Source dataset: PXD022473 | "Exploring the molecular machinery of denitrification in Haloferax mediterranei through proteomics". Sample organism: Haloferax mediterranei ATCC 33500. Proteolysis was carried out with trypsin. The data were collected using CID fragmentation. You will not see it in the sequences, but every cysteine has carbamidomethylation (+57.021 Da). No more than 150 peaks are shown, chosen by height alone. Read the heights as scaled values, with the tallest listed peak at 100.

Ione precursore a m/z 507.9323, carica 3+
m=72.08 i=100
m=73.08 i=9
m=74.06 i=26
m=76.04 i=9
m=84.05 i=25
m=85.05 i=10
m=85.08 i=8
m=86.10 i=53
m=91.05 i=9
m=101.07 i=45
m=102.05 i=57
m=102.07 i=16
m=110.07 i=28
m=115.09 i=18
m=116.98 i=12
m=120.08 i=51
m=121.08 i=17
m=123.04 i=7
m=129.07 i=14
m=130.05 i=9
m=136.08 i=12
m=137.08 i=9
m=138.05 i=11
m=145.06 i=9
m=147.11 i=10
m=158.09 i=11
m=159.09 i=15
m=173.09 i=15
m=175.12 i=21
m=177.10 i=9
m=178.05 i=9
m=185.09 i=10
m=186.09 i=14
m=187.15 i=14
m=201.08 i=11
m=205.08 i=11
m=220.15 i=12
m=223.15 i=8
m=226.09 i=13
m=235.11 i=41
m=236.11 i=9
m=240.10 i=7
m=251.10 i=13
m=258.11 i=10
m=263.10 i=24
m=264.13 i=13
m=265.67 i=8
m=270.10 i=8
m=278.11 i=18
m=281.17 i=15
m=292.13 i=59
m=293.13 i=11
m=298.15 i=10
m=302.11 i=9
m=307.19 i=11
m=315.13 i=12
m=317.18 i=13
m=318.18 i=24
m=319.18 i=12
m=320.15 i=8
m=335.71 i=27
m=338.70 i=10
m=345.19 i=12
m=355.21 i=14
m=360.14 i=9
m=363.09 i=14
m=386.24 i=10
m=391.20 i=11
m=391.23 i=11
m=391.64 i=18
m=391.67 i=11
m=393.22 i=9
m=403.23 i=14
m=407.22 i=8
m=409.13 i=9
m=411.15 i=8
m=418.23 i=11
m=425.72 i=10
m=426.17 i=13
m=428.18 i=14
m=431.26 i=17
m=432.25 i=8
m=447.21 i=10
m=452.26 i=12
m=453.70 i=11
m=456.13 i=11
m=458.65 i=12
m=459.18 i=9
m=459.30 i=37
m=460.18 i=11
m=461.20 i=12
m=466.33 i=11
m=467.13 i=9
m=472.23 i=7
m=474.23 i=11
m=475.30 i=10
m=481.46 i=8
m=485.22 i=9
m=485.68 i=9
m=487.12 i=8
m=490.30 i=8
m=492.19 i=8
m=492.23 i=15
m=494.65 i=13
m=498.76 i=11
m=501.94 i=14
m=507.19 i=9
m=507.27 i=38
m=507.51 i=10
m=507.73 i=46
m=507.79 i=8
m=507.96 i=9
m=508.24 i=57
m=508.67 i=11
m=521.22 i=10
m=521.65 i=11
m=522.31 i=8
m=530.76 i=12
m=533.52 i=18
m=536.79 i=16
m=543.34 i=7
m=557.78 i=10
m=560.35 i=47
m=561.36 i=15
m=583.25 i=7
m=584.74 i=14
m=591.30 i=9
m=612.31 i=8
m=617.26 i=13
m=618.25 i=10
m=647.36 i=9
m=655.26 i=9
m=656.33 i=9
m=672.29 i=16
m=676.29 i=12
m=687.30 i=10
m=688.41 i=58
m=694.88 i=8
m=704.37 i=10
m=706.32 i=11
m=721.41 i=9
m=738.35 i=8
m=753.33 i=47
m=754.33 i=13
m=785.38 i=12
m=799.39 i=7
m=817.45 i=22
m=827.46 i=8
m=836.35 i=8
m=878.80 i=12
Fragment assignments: V immonium = 72.08 | b3 = 292.13 | y5 = 688.41 | E immonium = 102.05 | L/I immonium = 86.10 | F immonium = 120.08 | y4 = 560.35 | Q immonium = 101.07 | y3 = 459.30 | y5-H2O^2 = 335.71 | T immonium = 74.06 | y6 = 817.45 | y1 = 175.12 | b6-NH3 = 617.26 | a3 = 264.13 | b3 iso1 = 293.13 | b4 = 391.20 | y9-NH3^2 = 557.78 | b7-H2O = 687.30 | b2 = 145.06
Sequences that fit:
  SGFVENAEQTLK[+43.0058]R (prob. 0.90)
Modified residues: carbamylation on K12 | Chemical formula: C64H104N20O23 | Theoretical neutral mass: 1520.7583 Da | Mass error: +11.0 ppm | Explained intensity: 29% | Backbone bonds with an ion: 8 of 12 | Protein: Nucleotide pyrophosphatase (HFX_2137, I3R6G6) | Protein positions: 174-186 | Stretches of unproven order: S1-G2, E5-A7, L11-K12